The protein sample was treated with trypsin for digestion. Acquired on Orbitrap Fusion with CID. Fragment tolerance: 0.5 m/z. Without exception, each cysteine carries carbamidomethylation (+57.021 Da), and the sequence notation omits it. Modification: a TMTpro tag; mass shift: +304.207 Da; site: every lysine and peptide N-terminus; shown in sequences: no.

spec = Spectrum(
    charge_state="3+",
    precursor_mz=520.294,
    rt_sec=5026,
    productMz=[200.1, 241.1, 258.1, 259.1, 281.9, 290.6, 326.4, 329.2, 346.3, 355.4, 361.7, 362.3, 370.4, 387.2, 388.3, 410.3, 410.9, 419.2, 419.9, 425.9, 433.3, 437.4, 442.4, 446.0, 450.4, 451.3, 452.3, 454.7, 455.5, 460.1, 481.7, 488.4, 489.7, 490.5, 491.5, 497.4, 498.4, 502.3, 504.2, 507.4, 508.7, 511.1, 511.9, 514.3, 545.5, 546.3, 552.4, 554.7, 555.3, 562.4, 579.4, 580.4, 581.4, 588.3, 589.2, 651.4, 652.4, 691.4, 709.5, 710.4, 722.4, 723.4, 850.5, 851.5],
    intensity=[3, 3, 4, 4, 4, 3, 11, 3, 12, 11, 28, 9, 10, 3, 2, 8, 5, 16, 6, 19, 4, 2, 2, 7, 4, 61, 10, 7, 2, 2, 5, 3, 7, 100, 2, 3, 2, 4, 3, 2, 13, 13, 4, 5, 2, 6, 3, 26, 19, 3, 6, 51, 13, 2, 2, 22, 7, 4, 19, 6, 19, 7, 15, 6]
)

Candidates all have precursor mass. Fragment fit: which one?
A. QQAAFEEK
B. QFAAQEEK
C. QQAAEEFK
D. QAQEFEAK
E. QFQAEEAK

Answer: B

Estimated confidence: 0.99
Ion assignments:
490.5  y6^2 or b6^2
451.3  y1
580.4  y2 or b2
361.7  b4^2
554.7  b7^2 or y7-H2O^2
651.4  b3
425.9  b5^2
709.5  y3
722.4  b4
419.2  y4^2
850.5  b5
326.4  b3^2
355.4  y3^2
452.3  y1 isotope
723.4  b4 isotope
652.4  b3 isotope
851.5  b5 isotope
710.4  y3 isotope
691.4  y3-H2O
552.4  a2